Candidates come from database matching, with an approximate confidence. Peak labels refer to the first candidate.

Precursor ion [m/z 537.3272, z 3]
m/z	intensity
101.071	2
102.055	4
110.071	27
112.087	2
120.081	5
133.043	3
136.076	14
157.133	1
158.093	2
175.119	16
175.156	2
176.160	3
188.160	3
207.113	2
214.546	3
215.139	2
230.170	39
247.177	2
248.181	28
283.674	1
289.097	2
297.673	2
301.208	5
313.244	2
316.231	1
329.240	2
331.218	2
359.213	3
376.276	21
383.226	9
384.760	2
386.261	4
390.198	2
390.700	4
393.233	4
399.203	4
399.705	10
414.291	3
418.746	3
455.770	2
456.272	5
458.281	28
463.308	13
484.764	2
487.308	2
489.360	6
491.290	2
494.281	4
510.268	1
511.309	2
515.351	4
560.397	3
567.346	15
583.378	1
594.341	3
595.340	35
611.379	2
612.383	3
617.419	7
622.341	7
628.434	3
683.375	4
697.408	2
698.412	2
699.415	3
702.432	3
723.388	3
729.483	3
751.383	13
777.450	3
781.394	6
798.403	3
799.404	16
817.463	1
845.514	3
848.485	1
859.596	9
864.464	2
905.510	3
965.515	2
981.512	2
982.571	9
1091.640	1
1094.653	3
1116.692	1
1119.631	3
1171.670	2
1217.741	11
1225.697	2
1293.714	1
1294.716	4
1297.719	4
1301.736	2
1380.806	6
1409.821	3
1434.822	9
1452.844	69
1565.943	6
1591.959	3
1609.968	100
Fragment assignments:
y1 +R	175.12
y5	859.60
y7 +QE	1116.69
y8 +T	1217.74
b1 +[TMT6plex]-Y	393.23
b2 +T	494.28
b3 +Q	622.34
b4 +E	751.38
b5 +L	864.46
b6 +T	965.52
y1-NH3	158.09
y2-NH3	515.35
y3-NH3	628.43
y4-NH3	729.48
a3	594.34
a4	723.39
prec	1609.97
Imm-Q	101.07
Imm-E	102.06
Imm-R-NH3	112.09
Imm-Y	136.08
intact tag	230.17
Plausible peptides:
1. [TMT6plex]-YTQELTLK[TMT6plex]R: 0.90
Monoisotopic mass: 1608.9605 Da | Mass error: -0.4 ppm | Intensity explained: 34% | Bond coverage: 7 of 8 | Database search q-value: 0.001 | Source protein: Integrin alpha-6 (ITGA6, P23229)

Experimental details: The sample is from Homo sapiens. Experimental condition: material: esophageal biopsy; multiplexed: Barrett's esophagus, paired adjacent normal and non-Barrett's control biopsies. The protease used was trypsin. What were the spectra measured on? Q Exactive HF-X. Multiply charged fragments may be listed at their singly charged m/z, since the data were charge-deconvoluted.